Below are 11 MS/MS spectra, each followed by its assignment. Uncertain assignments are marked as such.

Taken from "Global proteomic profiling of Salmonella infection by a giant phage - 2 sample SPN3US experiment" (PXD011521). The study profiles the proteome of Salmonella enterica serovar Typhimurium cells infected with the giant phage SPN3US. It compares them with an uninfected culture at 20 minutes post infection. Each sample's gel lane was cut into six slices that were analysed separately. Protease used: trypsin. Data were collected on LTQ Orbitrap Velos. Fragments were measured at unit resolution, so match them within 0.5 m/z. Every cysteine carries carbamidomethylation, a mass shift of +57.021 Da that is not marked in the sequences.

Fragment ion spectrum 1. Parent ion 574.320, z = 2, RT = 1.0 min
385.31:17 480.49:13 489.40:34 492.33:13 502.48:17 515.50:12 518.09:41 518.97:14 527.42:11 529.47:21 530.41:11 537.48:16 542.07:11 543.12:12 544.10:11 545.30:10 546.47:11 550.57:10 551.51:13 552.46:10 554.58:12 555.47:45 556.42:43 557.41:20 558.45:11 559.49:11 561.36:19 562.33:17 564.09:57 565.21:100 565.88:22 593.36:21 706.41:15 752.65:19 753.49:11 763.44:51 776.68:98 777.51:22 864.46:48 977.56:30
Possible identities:
  VALTGLTMAE(me)K 80%
Explained peaks:
385.31 17 b4
480.49 13 none
489.40 34 y9²⁺
492.33 13 y4
502.48 17 none
515.50 12 none
518.09 41 none
518.97 14 none
527.42 11 a6
529.47 21 none
530.41 11 none
537.48 16 b6-H2O
542.07 11 none
543.12 12 none
544.10 11 none
545.30 10 none
546.47 11 none
550.57 10 none
551.51 13 none
552.46 10 none
554.58 12 none
555.47 45 b6
556.42 43 none
557.41 20 none
558.45 11 none
559.49 11 none
561.36 19 none
562.33 17 none
564.09 57 none
565.21 100 precursor-H2O²⁺
565.88 22 none
593.36 21 y5
706.41 15 y6
752.65 19 none
753.49 11 none
763.44 51 y7
776.68 98 none
777.51 22 none
864.46 48 y8
977.56 30 y9

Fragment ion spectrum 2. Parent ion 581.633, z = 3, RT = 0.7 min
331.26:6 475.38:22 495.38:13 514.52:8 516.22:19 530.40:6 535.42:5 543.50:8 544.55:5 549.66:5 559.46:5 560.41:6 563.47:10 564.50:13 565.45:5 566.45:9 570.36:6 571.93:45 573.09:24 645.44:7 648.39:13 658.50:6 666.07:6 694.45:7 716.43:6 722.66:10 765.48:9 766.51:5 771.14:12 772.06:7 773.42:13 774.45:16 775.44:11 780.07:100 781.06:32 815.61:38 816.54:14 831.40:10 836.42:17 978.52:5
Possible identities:
  IADLKGQN(deam)EDQNVGIK 50%
  IADLKGQ(deam)NEDQNVGIK 40%
  IADLKGQNEDQ(deam)NVGIK 5%
Localization is not certain.
Explained peaks, taking the likeliest candidate:
331.26 6 none
475.38 22 none
495.38 13 none
514.52 8 none
516.22 19 none
530.40 6 y5
535.42 5 none
543.50 8 b10²⁺
544.55 5 none
549.66 5 none
559.46 5 none
560.41 6 none
563.47 10 none
564.50 13 y10-H2O²⁺
565.45 5 none
566.45 9 none
570.36 6 a6
571.93 45 none
573.09 24 none
645.44 7 none
648.39 13 none
658.50 6 y6
666.07 6 y12²⁺
694.45 7 none
716.43 6 none
722.66 10 y13²⁺
765.48 9 none
766.51 5 none
771.14 12 none
772.06 7 none
773.42 13 y7
774.45 16 none
775.44 11 none
780.07 100 y14²⁺
781.06 32 none
815.61 38 y15²⁺
816.54 14 none
831.40 10 none
836.42 17 none
978.52 5 none

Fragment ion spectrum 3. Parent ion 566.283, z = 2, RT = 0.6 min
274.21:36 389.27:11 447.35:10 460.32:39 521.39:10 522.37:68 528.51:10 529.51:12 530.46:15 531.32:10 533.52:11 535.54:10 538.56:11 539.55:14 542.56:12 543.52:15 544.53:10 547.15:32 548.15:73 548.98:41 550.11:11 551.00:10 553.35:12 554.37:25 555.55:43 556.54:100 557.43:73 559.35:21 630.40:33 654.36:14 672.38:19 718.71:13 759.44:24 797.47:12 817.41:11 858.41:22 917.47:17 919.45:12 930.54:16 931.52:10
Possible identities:
  VDGTQ(deam)AVADVR 99%
Explained intensity: 25%
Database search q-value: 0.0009
Explained peaks:
274.21 36 y2
389.27 11 y3
447.35 10 none
460.32 39 y4
521.39 10 none
522.37 68 none
528.51 10 none
529.51 12 none
530.46 15 none
531.32 10 none
533.52 11 none
535.54 10 none
538.56 11 none
539.55 14 none
542.56 12 none
543.52 15 none
544.53 10 none
547.15 32 none
548.15 73 none
548.98 41 none
550.11 11 none
551.00 10 none
553.35 12 none
554.37 25 none
555.55 43 none
556.54 100 none
557.43 73 none
559.35 21 y5
630.40 33 y6
654.36 14 b7-H2O
672.38 19 b7
718.71 13 none
759.44 24 y7
797.47 12 none
817.41 11 none
858.41 22 b9
917.47 17 y9
919.45 12 none
930.54 16 none
931.52 10 none

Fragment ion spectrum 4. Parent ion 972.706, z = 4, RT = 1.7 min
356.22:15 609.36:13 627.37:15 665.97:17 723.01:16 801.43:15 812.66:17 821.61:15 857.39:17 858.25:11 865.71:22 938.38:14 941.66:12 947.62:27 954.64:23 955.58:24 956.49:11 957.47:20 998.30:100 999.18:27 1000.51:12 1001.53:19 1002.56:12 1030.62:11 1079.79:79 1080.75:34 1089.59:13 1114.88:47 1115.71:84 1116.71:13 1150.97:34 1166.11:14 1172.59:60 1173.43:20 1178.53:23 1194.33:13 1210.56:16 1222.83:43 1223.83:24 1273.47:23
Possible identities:
  NQLPSNFAELNNTGSAAYPAGASTAAGFLSHFVEN(deam)YR 40%
  NQLPSN(deam)FAELNNTGSAAYPAGASTAAGFLSHFVENYR 10%
  NQLPSNFAELN(deam)NTGSAAYPAGASTAAGFLSHFVENYR 5%
  NQLPSNFAELNN(deam)TGSAAYPAGASTAAGFLSHFVENYR 5%
Localization is not certain.
Explained peaks, taking the likeliest candidate:
356.22 15 b3
609.36 13 none
627.37 15 none
665.97 17 none
723.01 16 none
801.43 15 b7
812.66 17 none
821.61 15 none
857.39 17 none
858.25 11 none
865.71 22 none
938.38 14 none
941.66 12 none
947.62 27 none
954.64 23 none
955.58 24 none
956.49 11 none
957.47 20 none
998.30 100 y19²⁺
999.18 27 none
1000.51 12 none
1001.53 19 b9
1002.56 12 b9 isotope
1030.62 11 none
1079.79 79 y20²⁺
1080.75 34 none
1089.59 13 none
1114.88 47 none
1115.71 84 y21²⁺
1116.71 13 none
1150.97 34 y22²⁺
1166.11 14 none
1172.59 60 none
1173.43 20 none
1178.53 23 y34³⁺
1194.33 13 none
1210.56 16 b11-H2O
1222.83 43 y24²⁺
1223.83 24 none
1273.47 23 y25²⁺

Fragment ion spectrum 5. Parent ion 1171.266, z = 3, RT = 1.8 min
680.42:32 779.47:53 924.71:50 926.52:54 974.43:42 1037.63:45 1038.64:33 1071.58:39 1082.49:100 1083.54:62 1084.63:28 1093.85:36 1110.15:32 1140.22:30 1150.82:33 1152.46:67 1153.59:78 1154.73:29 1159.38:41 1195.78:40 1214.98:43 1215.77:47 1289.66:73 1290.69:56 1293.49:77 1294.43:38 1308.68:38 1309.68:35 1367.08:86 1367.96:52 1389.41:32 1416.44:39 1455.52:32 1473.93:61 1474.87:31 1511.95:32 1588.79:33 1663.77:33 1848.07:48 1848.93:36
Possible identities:
  ALDHQDVFGVLLQQ(deam)VGTTGEIHDYSALITELK 45%
  ALDHQDVFGVLLQQVGTTGEIHDYSALITELK at M+1 10%
  ALDHQDVFGVLLQ(deam)QVGTTGEIHDYSALITELK 10%
Explained peaks, taking the likeliest candidate:
680.42 32 b6
779.47 53 b7
924.71 50 y17²⁺
926.52 54 b8
974.43 42 y18²⁺
1037.63 45 y9
1038.64 33 none
1071.58 39 none
1082.49 100 b10
1083.54 62 b10 isotope
1084.63 28 none
1093.85 36 none
1110.15 32 y30³⁺
1140.22 30 none
1150.82 33 none
1152.46 67 y10
1153.59 78 none
1154.73 29 none
1159.38 41 y21²⁺
1195.78 40 b11
1214.98 43 none
1215.77 47 y22²⁺
1289.66 73 y11
1290.69 56 y11 isotope
1293.49 77 y24²⁺
1294.43 38 none
1308.68 38 b12
1309.68 35 b12 isotope
1367.08 86 y25²⁺
1367.96 52 none
1389.41 32 none
1416.44 39 none
1455.52 32 b27²⁺
1473.93 61 none
1474.87 31 none
1511.95 32 b28²⁺
1588.79 33 y14
1663.77 33 none
1848.07 48 y17
1848.93 36 y17 isotope

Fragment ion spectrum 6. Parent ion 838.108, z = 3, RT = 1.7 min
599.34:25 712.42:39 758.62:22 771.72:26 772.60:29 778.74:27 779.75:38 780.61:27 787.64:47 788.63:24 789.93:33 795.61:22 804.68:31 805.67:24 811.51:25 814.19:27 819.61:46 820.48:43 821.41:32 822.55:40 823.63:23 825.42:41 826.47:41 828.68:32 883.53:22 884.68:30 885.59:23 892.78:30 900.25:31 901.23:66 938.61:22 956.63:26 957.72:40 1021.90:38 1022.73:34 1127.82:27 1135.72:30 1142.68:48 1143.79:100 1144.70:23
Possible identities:
  IIDGAELLIPM(diox)AGLINKDDELAR 35%
Explained peaks:
599.34 25 b6
712.42 39 b7
758.62 22 none
771.72 26 none
772.60 29 none
778.74 27 none
779.75 38 none
780.61 27 none
787.64 47 none
788.63 24 none
789.93 33 none
795.61 22 none
804.68 31 none
805.67 24 none
811.51 25 none
814.19 27 none
819.61 46 none
820.48 43 none
821.41 32 none
822.55 40 none
823.63 23 none
825.42 41 b8
826.47 41 none
828.68 32 none
883.53 22 none
884.68 30 none
885.59 23 none
892.78 30 none
900.25 31 none
901.23 66 y16²⁺
938.61 22 b9
956.63 26 none
957.72 40 y17²⁺
1021.90 38 y18²⁺
1022.73 34 none
1127.82 27 none
1135.72 30 none
1142.68 48 none
1143.79 100 y21²⁺
1144.70 23 none

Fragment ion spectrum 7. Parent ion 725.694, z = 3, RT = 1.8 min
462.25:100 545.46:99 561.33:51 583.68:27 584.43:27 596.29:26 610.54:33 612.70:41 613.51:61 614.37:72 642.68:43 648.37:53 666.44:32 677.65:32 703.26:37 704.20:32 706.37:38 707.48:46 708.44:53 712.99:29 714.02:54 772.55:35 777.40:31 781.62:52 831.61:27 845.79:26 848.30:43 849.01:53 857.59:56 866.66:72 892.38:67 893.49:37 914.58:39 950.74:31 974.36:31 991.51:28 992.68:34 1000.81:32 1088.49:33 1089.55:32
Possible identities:
  DAGSIAVGE(me)VISAVDESVDATR 35%
Explained peaks:
462.25 100 y4
545.46 99 none
561.33 51 y5
583.68 27 b13-H2O²⁺
584.43 27 none
596.29 26 b7-H2O
610.54 33 none
612.70 41 none
613.51 61 none
614.37 72 b7
642.68 43 b14²⁺
648.37 53 y6
666.44 32 none
677.65 32 none
703.26 37 none
704.20 32 none
706.37 38 none
707.48 46 none
708.44 53 none
712.99 29 none
714.02 54 none
772.55 35 none
777.40 31 y7
781.62 52 y15²⁺
831.61 27 none
845.79 26 none
848.30 43 none
849.01 53 none
857.59 56 b18²⁺
866.66 72 y17²⁺
892.38 67 y8
893.49 37 y8 isotope
914.58 39 none
950.74 31 b20²⁺
974.36 31 none
991.51 28 y9
992.68 34 none
1000.81 32 none
1088.49 33 none
1089.55 32 none

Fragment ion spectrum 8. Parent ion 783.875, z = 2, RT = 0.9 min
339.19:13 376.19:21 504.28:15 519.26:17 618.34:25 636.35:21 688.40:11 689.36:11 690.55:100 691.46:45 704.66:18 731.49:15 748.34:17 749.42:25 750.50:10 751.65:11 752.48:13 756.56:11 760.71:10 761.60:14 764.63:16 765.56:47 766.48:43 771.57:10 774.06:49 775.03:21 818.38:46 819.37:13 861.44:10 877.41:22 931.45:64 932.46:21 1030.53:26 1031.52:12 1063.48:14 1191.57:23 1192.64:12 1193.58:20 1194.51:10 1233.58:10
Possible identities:
  SASGAYVLQWQN(deam)GGK 90%
Explained intensity: 47%
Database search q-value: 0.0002
Explained peaks:
339.19 13 none
376.19 21 y4
504.28 15 y5
519.26 17 b6-H2O
618.34 25 b7-H2O
636.35 21 b7
688.40 11 none
689.36 11 none
690.55 100 none
691.46 45 none
704.66 18 none
731.49 15 y14-H2O²⁺ or b8-H2O
748.34 17 none
749.42 25 b8
750.50 10 b8 isotope
751.65 11 none
752.48 13 none
756.56 11 none
760.71 10 none
761.60 14 none
764.63 16 none
765.56 47 none
766.48 43 none
771.57 10 none
774.06 49 none
775.03 21 none
818.38 46 y7
819.37 13 y7 isotope
861.44 10 none
877.41 22 b9
931.45 64 y8
932.46 21 y8 isotope
1030.53 26 y9
1031.52 12 y9 isotope
1063.48 14 b10
1191.57 23 b11
1192.64 12 b11 isotope
1193.58 20 y10
1194.51 10 y10 isotope
1233.58 10 none

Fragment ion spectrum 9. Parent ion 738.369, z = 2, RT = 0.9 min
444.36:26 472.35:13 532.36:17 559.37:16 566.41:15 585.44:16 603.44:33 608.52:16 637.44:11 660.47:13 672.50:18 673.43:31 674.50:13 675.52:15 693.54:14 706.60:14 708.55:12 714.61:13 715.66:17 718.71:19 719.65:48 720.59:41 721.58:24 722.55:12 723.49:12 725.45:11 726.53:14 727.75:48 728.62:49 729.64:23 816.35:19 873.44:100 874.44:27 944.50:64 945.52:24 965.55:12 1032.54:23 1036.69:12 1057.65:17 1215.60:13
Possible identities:
  FLSALAGE(me)NDPEAK 90%
Explained intensity: 50%
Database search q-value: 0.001
Explained peaks:
444.36 26 y4
472.35 13 none
532.36 17 b5
559.37 16 y5
566.41 15 none
585.44 16 b6-H2O
603.44 33 b6
608.52 16 y12²⁺
637.44 11 none
660.47 13 b7
672.50 18 none
673.43 31 y6
674.50 13 y6 isotope
675.52 15 none
693.54 14 none
706.60 14 none
708.55 12 none
714.61 13 none
715.66 17 none
718.71 19 none
719.65 48 none
720.59 41 none
721.58 24 none
722.55 12 none
723.49 12 none
725.45 11 none
726.53 14 none
727.75 48 none
728.62 49 none
729.64 23 none
816.35 19 y7
873.44 100 y8
874.44 27 y8 isotope
944.50 64 y9
945.52 24 y9 isotope
965.55 12 none
1032.54 23 b10
1036.69 12 none
1057.65 17 y10
1215.60 13 y12

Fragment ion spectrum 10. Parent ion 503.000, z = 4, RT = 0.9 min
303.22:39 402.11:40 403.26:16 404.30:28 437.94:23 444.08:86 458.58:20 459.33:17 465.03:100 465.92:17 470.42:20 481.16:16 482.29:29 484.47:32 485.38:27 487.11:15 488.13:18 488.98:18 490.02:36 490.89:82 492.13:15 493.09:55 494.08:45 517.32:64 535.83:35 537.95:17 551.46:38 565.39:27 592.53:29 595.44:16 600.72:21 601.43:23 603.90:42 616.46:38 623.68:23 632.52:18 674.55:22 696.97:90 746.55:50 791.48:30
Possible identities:
  DEDKLHAPDNAWVLQTR at M+1 98%
Explained intensity: 35%
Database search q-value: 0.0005
Explained peaks:
303.22 39 b8³⁺
402.11 40 none
403.26 16 none
404.30 28 y3
437.94 23 none
444.08 86 none
458.58 20 none
459.33 17 none
465.03 100 none
465.92 17 none
470.42 20 none
481.16 16 none
482.29 29 none
484.47 32 none
485.38 27 none
487.11 15 none
488.13 18 b4
488.98 18 none
490.02 36 none
490.89 82 none
492.13 15 none
493.09 55 none
494.08 45 none
517.32 64 y4
535.83 35 b14³⁺
537.95 17 none
551.46 38 none
565.39 27 none
592.53 29 none
595.44 16 none
600.72 21 y10²⁺
601.43 23 b5
603.90 42 b11²⁺
616.46 38 y5
623.68 23 none
632.52 18 none
674.55 22 none
696.97 90 b12²⁺
746.55 50 b13²⁺
791.48 30 b7-H2O

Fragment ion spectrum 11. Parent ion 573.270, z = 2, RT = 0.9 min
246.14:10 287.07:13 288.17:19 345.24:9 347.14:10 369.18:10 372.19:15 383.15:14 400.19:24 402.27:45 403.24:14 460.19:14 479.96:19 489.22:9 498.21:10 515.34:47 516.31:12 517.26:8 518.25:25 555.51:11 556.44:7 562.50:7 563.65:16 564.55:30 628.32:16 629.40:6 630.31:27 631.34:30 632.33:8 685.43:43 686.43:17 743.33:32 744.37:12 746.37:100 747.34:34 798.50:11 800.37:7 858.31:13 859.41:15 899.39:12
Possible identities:
  N(deam)GNIDLDDLR 65%
  NGN(deam)IDLDDLR 35%
Localization is not certain.
Explained peaks, taking the likeliest candidate:
246.14 10 none
287.07 13 b3
288.17 19 y2
345.24 9 none
347.14 10 none
369.18 10 none
372.19 15 a4
383.15 14 b4-NH3
400.19 24 b4
402.27 45 none
403.24 14 y3
460.19 14 none
479.96 19 none
489.22 9 none
498.21 10 b5-NH3
515.34 47 b5
516.31 12 b5 isotope
517.26 8 none
518.25 25 y4
555.51 11 none
556.44 7 none
562.50 7 none
563.65 16 none
564.55 30 precursor-H2O²⁺
628.32 16 b6
629.40 6 b6 isotope
630.31 27 none
631.34 30 y5
632.33 8 y5 isotope
685.43 43 none
686.43 17 none
743.33 32 b7
744.37 12 b7 isotope
746.37 100 y6
747.34 34 y6 isotope
798.50 11 none
800.37 7 none
858.31 13 b8
859.41 15 y7
899.39 12 none